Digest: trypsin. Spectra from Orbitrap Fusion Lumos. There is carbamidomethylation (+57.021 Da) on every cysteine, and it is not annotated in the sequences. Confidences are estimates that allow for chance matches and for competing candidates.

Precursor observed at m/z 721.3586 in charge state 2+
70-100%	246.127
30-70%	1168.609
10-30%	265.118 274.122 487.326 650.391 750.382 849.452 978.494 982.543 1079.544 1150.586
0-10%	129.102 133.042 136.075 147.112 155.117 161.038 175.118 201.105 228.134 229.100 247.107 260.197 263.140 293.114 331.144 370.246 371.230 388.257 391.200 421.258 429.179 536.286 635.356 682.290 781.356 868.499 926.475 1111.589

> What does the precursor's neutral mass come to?
That works out to 1440.703 Da: (m/z − 1.00728) × 2.

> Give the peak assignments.
147.112: y1 +K, 260.197: y2 +I, 388.257: y3 +Q, 487.326: y4 +V, 650.391: y5 +Y, 868.499: y7 +FA, 982.543: y8 +N, 1111.589: y9 +E, 1168.609: y10 +G, 274.122: b2 +CI, 331.144: b3 +G, 129.102: y1-H2O, 370.246: y3-H2O, 371.230: y3-NH3, 1150.586: y10-H2O, 133.042: a1, 246.127: a2, 228.134: internal-VQ, 263.140: internal-YV, 391.200: internal-YVQ, 136.075: immonium Y

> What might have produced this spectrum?
CIGENFAYVQIK
Confidence: 99%

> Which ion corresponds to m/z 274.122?
m/z 274.122, ion b2, the first 2 residues (CI), charge 1+.

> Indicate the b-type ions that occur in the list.
b2 and b3.

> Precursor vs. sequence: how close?
The calculated value is m/z 721.3608, and the resulting error is -3.1 ppm.

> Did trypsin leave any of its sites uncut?
None.